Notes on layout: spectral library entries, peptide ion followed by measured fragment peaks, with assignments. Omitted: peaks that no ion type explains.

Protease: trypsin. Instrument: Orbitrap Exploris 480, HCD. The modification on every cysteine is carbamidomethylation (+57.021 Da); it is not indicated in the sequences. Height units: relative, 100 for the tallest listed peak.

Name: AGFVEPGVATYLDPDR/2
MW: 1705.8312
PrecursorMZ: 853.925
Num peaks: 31
120.081 55 imm. F
127.086 4 internal-PG-CO
129.066 4 b2
136.075 20 imm. Y
155.081 7 internal-PG
158.092 4 y1-NH3
173.092 9 internal-AT
175.119 18 y1
219.150 5 internal-FV-CO
229.118 8 internal-VE
247.144 5 internal-FV
254.150 5 internal-PGV
276.134 30 b3
304.165 5 internal-GFV
325.186 6 internal-PGVA
347.207 15 a4
375.202 12 b4
387.198 52 y3
426.235 4 internal-PGVAT
476.251 7 a5
502.225 4 y4
504.246 4 b5
602.304 12 y11++
778.371 5 y6
810.417 7 b9-H2O
879.418 14 y7
950.457 20 y8
1106.552 9 y10
1203.599 100 y11
1332.650 21 y12
1431.710 5 y13
ID confidence: 0.99

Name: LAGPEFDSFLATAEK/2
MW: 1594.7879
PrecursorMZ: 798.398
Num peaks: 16
120.081 55 imm. F
129.102 28 y1-H2O
147.113 26 y1
157.133 33 a2
185.128 25 b2
242.150 25 b3
448.237 36 y4
519.276 37 y5
632.360 27 y6
677.827 60 y12++
706.341 21 y13++
866.459 55 y8
981.486 79 y9
1128.554 100 y10
1257.597 43 y11
1411.671 29 y13
ID confidence: 0.99

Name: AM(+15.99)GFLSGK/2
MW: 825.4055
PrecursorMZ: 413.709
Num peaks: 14
120.080 13 imm. F
129.102 31 y1-H2O
130.086 12 y1-NH3
147.112 21 y1
155.081 47 b2-CH4SO
204.134 27 y2
219.079 11 b2
276.100 9 b3
291.166 62 y3
369.677 7 y7-NH3++
381.710 26 precursor-CH4SO++
404.250 28 y4
551.317 11 y5
608.339 100 y6
ID confidence: 0.99

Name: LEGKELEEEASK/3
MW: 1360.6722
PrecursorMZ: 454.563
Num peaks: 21
129.102 100 y1-H2O
130.086 15 y1-NH3
147.112 26 y1
215.139 38 a2
234.144 17 y2
243.134 17 b2
297.155 9 internal-EGK-H2O
305.181 14 y3
315.166 6 internal-EGK
434.224 8 y4
531.768 6 y9++
539.281 5 b5-H2O
560.279 11 y10++
563.265 15 y5
615.795 19 y11-H2O++
624.800 9 y11++
674.297 5 y6-H2O
692.309 17 y6
805.392 22 y7
916.424 7 y8-H2O
934.434 25 y8
ID confidence: 0.99

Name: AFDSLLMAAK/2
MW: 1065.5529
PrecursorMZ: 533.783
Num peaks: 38
120.080 100 imm. F
129.102 5 y1-H2O
130.086 3 y1-NH3
147.112 7 y1
191.117 85 a2
200.139 2 y2-H2O
201.123 2 y2-NH3
203.066 3 internal-DS
203.084 1 internal-MA
217.137 1 internal-LM-CO
218.150 9 y2
219.112 18 b2
227.175 1 internal-LL
235.107 4 internal-FD-CO
245.131 3 internal-LM
263.102 9 internal-FD
274.121 1 internal-MAA
289.187 16 y3
298.139 8 internal-DSL-H2O
314.207 4 internal-SLL
316.149 9 internal-DSL
316.169 3 internal-LMA
332.124 1 internal-FDS-H2O
334.139 5 b3
350.134 2 internal-FDS
358.214 1 y7-H2O++
387.206 1 internal-LMAA
403.160 2 b4-H2O
420.227 16 y4
421.172 2 b4
429.233 9 internal-DSLL
445.247 1 internal-SLLM
516.284 1 y5-NH3
646.395 8 y6
733.426 21 y7
830.442 5 y8-H2O
848.453 47 y8
995.520 3 y9
ID confidence: 0.99